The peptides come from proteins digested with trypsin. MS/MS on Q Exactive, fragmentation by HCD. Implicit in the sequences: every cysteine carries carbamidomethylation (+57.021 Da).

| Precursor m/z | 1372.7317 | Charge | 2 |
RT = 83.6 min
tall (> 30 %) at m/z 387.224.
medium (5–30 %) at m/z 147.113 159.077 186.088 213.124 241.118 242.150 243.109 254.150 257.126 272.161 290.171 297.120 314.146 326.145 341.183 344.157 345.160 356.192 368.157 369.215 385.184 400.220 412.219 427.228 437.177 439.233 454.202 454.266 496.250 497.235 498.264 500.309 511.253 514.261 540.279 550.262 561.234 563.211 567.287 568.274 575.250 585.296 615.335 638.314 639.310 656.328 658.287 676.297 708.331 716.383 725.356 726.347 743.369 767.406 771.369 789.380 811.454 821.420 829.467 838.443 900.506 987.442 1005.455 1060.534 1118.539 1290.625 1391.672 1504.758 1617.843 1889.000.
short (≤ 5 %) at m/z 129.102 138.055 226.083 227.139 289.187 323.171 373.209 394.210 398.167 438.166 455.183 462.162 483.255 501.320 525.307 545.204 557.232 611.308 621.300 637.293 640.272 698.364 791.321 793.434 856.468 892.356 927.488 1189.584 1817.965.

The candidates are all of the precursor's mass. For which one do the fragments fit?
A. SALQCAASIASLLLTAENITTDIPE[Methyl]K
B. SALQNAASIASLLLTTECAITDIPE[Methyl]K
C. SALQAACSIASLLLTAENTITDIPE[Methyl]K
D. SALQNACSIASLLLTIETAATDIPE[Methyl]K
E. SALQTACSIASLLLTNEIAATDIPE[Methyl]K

Candidate B. Ion types: b and y; matched: 9 for A, 23 for B, 10 for C, 12 for D and 9 for E.

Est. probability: 90%
Ion assignments: 129.102 is y1-H2O, 147.113 is y1, 159.077 is b2, 186.088 is NA internal, 213.124 is PE[Methyl]-CO internal, 241.118 is PE[Methyl] internal, 242.150 is LQ internal, 243.109 is QN internal, 254.150 is b3-H2O, 257.126 is NAA internal, 272.161 is b3, 290.171 is y2, 314.146 is QNA internal, 344.157 is NAAS internal, 345.160 is CAI internal, 356.192 is LQN internal, 369.215 is y3-H2O, 385.184 is QNAA internal, 387.224 is y3, 400.220 is b4, 427.228 is ALQN internal, 496.250 is b5-H2O, 497.235 is b5-NH3, 500.309 is y4, 514.261 is b5, 567.287 is b6-H2O, 568.274 is b6-NH3, 585.296 is b6, 615.335 is y5, 639.310 is b7-NH3, 716.383 is y6, 725.356 is b8-H2O, 726.347 is b8-NH3, 743.369 is b8, 811.454 is y7-H2O, 829.467 is y7, 838.443 is b9-H2O, 900.506 is y8, 927.488 is b10, 1060.534 is y9, 1189.584 is y10, 1290.625 is y11, 1391.672 is y12, 1504.758 is y13, 1617.843 is y14, 1817.965 is y16, 1889.000 is y17